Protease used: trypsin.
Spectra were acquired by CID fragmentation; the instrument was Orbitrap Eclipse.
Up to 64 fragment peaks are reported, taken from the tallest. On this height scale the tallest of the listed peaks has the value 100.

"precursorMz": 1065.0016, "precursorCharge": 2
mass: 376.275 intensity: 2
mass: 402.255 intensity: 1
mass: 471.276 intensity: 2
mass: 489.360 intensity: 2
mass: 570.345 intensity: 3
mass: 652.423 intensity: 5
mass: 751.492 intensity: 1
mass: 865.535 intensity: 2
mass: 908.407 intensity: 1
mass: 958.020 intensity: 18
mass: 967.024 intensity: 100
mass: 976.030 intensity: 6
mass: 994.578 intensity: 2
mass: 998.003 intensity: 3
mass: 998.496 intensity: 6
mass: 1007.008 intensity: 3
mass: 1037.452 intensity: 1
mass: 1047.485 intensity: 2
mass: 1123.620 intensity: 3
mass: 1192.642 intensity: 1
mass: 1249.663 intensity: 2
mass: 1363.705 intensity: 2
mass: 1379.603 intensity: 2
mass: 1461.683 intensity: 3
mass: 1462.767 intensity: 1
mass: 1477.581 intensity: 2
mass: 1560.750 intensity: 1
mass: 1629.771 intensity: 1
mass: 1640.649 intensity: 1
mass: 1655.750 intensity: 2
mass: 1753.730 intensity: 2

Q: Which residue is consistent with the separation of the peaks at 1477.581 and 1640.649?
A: The difference is 163.068, which corresponds to tyrosine (Y), residue mass 163.063.

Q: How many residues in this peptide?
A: The peptide is 14 residues long.

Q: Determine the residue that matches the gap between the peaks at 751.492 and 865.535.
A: Gap of 114.043 observed, consistent with residue mass 114.043 for asparagine (N).

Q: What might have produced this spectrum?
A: (+229.16)-TAS(+79.97)VNGS(+79.97)EENVYLK(+229.16)
Confidence: 0.98
Alternative assignments: none found

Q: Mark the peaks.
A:
376.275: y1
402.255: b2
471.276: b3-H3PO4
489.360: y2
570.345: b4-H3PO4
652.423: y3
751.492: y4
865.535: y5
908.407: b7-H3PO4
994.578: y6
1037.452: b8-H3PO4
1123.620: y7
1192.642: y8-H3PO4
1249.663: y9-H3PO4
1363.705: y10-H3PO4
1379.603: b11-H3PO4
1461.683: y10
1462.767: y11-H3PO4
1477.581: b11
1560.750: y11
1629.771: y12-H3PO4
1640.649: b12
1655.750: b13-H3PO4
1753.730: b13